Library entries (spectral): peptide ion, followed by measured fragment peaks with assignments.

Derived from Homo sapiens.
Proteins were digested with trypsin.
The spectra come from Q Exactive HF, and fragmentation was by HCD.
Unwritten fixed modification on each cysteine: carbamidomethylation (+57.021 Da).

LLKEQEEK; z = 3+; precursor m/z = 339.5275
72.082 638
74.061 97 y1²⁺
84.045 121 Imm-E-H2O
84.081 320 Imm-K-NH3
86.097 999 Imm-L/I
87.056 65
88.040 62
101.072 50 Imm-Q
102.055 76 Imm-E
110.072 102
112.087 37
115.087 30
116.071 34
120.081 114
129.102 457 y1-H2O
130.050 30
130.087 135 y1-NH3
136.076 78
147.113 155 y1
155.081 33
158.092 36
159.113 35
169.134 42 b3-H2O²⁺
173.093 53
173.129 44
175.072 114
175.120 270
197.129 43
197.631 46
199.180 28 a2
203.067 52
203.102 28 y3²⁺
217.014 46
234.145 31 b4-NH3²⁺
236.963 65
239.114 49
245.128 28
258.145 35 y2-H2O
276.158 36 y2
290.144 38
308.673 30
317.109 43
325.197 31
333.205 30
361.183 211
363.198 49
375.239 29
387.191 67 y3-H2O
395.701 74 y6²⁺
417.223 30
432.216 43
452.245 62 y7²⁺
474.269 148
476.283 144
490.268 98
546.294 30
547.286 31
550.294 29
563.262 36
576.300 68
577.303 301
644.289 39 y5-H2O
662.302 101 y5
790.393 41 y6
Estimated confidence: confident

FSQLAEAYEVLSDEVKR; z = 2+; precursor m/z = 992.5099
147.113 113
159.091 70
175.119 164 y1
183.149 404
185.092 73
211.144 221
213.088 115
216.098 65
226.118 65
226.156 244
254.150 130
272.172 97
282.145 67
292.129 84
310.140 315
315.204 268
326.172 403
328.151 92
345.155 106 b3-H2O
363.167 142 b3
389.182 71
413.237 71
423.222 74
429.215 67
441.236 103
476.252 64 b4
502.264 82
531.325 83 y4
536.308 126
547.286 81 b5
557.287 89
615.342 67
699.384 139
710.867 123
719.873 668
733.382 153 y6
740.362 65
754.399 69
824.940 187
846.462 288 y7
847.454 68
945.544 193 y8
974.478 72
981.486 114
1074.583 240 y9
1095.568 223
1096.550 122
1113.574 842
1124.556 66
1125.530 69
1228.612 223
1229.597 88
1237.644 479 y10
1263.668 126
1292.631 65
1308.676 377 y11
1341.687 69
1420.718 135 y12-NH3
1437.727 420 y12
1438.737 999
1508.768 442 y13
1621.852 120 y14
1624.865 77
1625.870 101
Estimated confidence: confident

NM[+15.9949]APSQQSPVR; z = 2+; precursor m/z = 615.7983
86.061 262
86.097 296
101.071 67 Imm-Q
110.072 150
129.102 578
130.086 157
147.113 386
170.093 95
175.119 257 y1
181.061 222
197.092 62
198.088 71 b2-CH4SO
200.103 90
204.135 182
225.087 60
226.153 66
228.134 70
234.145 71
240.135 90
244.166 432
245.058 96 b2-NH3
248.161 195
253.081 92
258.144 70
262.086 588 b2
269.125 127 b3-CH4SO
271.177 157
272.125 119
299.172 415
317.219 390
319.198 178
333.123 177 b3
338.183 115
341.219 63
356.193 63
357.176 98
371.236 116
384.262 124
388.257 70
412.256 120
449.742 169 y8²⁺
458.273 86 y4
470.297 68
473.271 73
545.365 65
566.772 385
575.278 125
578.796 106
583.295 69
586.338 67 y5
597.346 140
597.804 66
598.345 265
606.807 270
655.282 88
714.388 60 y6
717.416 115
798.367 77
801.426 96 y7
832.441 141
898.475 999 y8
960.537 78
969.514 441 y9
1127.559 90
Estimated confidence: confident